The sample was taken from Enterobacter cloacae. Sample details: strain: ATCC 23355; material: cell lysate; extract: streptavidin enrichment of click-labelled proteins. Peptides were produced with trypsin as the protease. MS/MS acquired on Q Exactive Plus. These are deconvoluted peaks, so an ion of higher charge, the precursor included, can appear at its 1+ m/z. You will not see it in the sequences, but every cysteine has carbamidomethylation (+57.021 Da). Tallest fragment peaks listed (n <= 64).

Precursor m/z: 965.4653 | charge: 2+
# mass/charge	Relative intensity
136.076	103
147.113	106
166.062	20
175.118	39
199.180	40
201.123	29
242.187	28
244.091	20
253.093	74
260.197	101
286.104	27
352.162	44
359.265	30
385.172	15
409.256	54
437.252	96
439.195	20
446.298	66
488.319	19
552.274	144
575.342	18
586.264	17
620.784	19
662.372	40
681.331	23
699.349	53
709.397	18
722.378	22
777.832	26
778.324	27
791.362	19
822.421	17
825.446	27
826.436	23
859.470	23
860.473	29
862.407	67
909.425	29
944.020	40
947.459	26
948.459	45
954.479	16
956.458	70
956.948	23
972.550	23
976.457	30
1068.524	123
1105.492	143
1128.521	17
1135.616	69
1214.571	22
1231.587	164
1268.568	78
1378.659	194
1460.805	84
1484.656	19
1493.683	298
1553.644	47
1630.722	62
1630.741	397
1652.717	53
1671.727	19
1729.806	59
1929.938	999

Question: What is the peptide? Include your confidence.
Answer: LSVHDFYNEYSESVIK, secure

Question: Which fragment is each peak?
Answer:
imm(Y)	136.076
y1	147.113
b2	201.123
y2-H2O	242.187
int NE	244.091
int HD	253.093
y2	260.197
int VHD	352.162
y3	359.265
a4	409.256
b4	437.252
int SVHD	439.195
y4	446.298
b5	552.274
y5	575.342
y6	662.372
b6-H2O	681.331
b6	699.349
b13-NH3^2	777.832
b13-NH3^2 M+1	778.324
y7	825.446
y7 M+1	826.436
b7	862.407
a8	948.459
y8	954.479
p-H2O^2	956.458
p-NH3^2	956.948
b8	976.457
y9	1068.524
b9	1105.492
y10-NH3	1214.571
y10	1231.587
b10	1268.568
y11	1378.659
b12	1484.656
y12	1493.683
b13-H2O	1553.644
y13	1630.741
b14-H2O	1652.717
y14	1729.806
p	1929.938